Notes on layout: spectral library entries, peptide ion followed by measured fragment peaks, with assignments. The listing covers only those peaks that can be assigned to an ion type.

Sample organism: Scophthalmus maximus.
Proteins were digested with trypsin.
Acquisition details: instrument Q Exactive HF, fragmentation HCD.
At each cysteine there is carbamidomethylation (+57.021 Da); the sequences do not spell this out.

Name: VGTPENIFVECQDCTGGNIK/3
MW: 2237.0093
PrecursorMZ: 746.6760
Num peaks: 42
120.081 666 imm F
129.103 230 a2
130.086 103 y1-17
133.043 396 imm C(cam)
147.113 388 y1
157.097 115 b2
219.149 248 internal-FV-28
227.102 110 internal-PE
229.118 100 internal-VE
247.144 182 internal-FV
258.145 111 b3
260.197 116 y2
289.096 173 internal-CQ
341.145 250 internal-PEN
376.188 87 internal-FVE
404.123 128 internal-CQD
431.263 151 y4
454.228 210 internal-PENI
488.284 428 y5
568.235 116 y10-17(2+)
576.742 191 y10(2+)
581.260 99 b6-17
589.329 507 y6
598.281 114 b6
601.300 132 internal-PENIF
693.355 376 b7-18
694.347 248 b7-17
700.365 117 internal-PENIFV
711.367 394 b7
749.361 598 y7
840.423 326 b8-18
858.437 224 b8
864.388 999 y8
939.493 165 b9-18
957.504 148 b9
975.425 244 y9-17
992.447 425 y9
1086.550 95 b10
1135.449 120 y10-17
1152.479 390 y10
1264.503 120 y11-17
1281.520 351 y11
How sure: very high

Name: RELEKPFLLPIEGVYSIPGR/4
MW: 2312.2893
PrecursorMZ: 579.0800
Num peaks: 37
120.081 137 imm F
136.076 796 imm Y
165.100 79 y3(2+)
175.119 133 y1
183.149 188 internal-LP-28
199.181 88 internal-LL-28
211.144 121 internal-LP
217.134 76 internal-PF-28
223.107 54 internal-YS-28
227.176 55 internal-LL
233.093 47 internal-YS-18
245.129 89 internal-PF
251.103 64 internal-YS
312.165 122 y3-17
329.193 865 y3
340.188 134 internal-PIE
346.690 111 y6(2+)
358.214 48 internal-PFL
397.209 78 internal-PIEG
442.277 236 y4
507.294 66 b8(2+)
507.795 74 y18(4+)
528.278 78 b4
529.310 821 y5
563.834 446 b9(2+)
612.362 119 b10(2+)
668.904 365 b11(2+)
669.406 368 b11(2+) iso1
674.367 56 y6-18
692.372 999 y6
733.428 84 b12(2+)
761.935 682 b13(2+)
811.470 222 b14(2+)
848.465 126 y8
928.011 64 b16-17(2+)
1013.576 48 b8
1126.662 185 b9
How sure: very high